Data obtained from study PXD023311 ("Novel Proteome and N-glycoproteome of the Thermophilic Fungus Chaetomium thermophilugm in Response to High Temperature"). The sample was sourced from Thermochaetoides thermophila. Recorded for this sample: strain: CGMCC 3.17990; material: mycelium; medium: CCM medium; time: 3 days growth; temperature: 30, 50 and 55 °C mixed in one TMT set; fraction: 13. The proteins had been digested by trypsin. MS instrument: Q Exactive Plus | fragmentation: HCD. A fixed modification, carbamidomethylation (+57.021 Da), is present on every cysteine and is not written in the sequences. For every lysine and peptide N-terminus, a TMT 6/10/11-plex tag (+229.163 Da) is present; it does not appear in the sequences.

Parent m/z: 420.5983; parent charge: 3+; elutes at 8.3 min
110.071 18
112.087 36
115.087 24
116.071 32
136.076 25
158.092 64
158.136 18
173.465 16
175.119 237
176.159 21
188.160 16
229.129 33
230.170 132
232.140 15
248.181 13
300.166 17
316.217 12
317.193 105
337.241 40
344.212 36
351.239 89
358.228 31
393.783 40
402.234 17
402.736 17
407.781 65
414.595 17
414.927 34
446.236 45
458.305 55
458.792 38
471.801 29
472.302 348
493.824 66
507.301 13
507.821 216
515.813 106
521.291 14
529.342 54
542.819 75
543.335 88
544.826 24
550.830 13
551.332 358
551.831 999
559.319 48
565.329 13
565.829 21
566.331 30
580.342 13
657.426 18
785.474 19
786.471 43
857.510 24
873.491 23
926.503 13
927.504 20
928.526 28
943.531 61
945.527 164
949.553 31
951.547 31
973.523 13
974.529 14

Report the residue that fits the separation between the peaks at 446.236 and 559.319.
That is a gap of 113.083, so it matches leucine or isoleucine (L/I) (residue mass 113.084).

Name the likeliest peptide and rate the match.
NKIEAAR - 0.99

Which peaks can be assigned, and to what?
y1+ 175.119, y3+ 317.193, y4+ 446.236, y5+ 559.319, y6++ 458.792, b1+ 344.212, b2++ 351.239, b3++ 407.781, b4++ 472.302, b5++ 507.821, b6++ 543.335, y1-NH3+ 158.092, y2-NH3+ 229.129, y3-NH3+ 300.166, a1+ 316.217, p-H2O+++ 414.595, p-NH3+++ 414.927, imm. R-NH3 112.087, whole tag 230.170

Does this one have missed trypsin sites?
The peptide has 1, after K2.

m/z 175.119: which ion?
The signal at m/z 175.119 corresponds to y1+, namely the last residue (R), charge 1+.

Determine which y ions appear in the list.
y1, y3, y4, y5 and y6.